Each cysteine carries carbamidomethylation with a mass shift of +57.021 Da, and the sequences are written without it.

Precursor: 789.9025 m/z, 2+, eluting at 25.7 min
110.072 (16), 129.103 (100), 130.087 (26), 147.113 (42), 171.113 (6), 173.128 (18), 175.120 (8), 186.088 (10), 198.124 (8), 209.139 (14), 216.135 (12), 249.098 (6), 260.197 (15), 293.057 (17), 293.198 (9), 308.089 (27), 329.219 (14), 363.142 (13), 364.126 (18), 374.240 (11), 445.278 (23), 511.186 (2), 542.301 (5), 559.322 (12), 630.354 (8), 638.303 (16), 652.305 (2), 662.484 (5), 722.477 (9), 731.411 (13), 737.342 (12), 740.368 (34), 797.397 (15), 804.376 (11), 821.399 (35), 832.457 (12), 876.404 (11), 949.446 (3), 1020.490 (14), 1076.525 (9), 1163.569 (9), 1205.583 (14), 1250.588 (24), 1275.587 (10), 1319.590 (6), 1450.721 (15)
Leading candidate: KSISSDQ[Deamidated]TTANANIK - 0.98
Molecular formula: C64H111N19O27
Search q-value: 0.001
Neutral mass: 1577.790 Da
Stretches of unproven order: D6-Q7
Identified fragments: y1 at 147.113 | y2 at 260.197 | y3 at 374.240 | y4 at 445.278 | y5 at 559.322 | y6 at 630.354 | y7 at 731.411 | y8 at 832.457 | y10 at 1076.525 | y11 at 1163.569 | y12 at 1250.588 | y14 at 1450.721 | b2 at 216.135 | b3 at 329.219 | b9 at 949.446 | b10 at 1020.490 | b12 at 1205.583 | b13 at 1319.590 | y1-H2O at 129.103 | y1-NH3 at 130.087 | y5-NH3 at 542.301 | b2-H2O at 198.124 | int(AN) at 186.088

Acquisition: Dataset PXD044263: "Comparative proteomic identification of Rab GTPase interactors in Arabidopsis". Sample: Arabidopsis thaliana. Sample conditions: strain: Col-0; material: roots; treatment: naphthyl acetic acid; dose: 5 µM; time: 3 days after treatment (17 days growth); medium: 0.3x Murashige and Skoog, 1% sucrose, liquid; extract: anti-GFP co-immunoprecipitation of crosslinked microsomes. enzyme=trypsin. The data come from Q Exactive.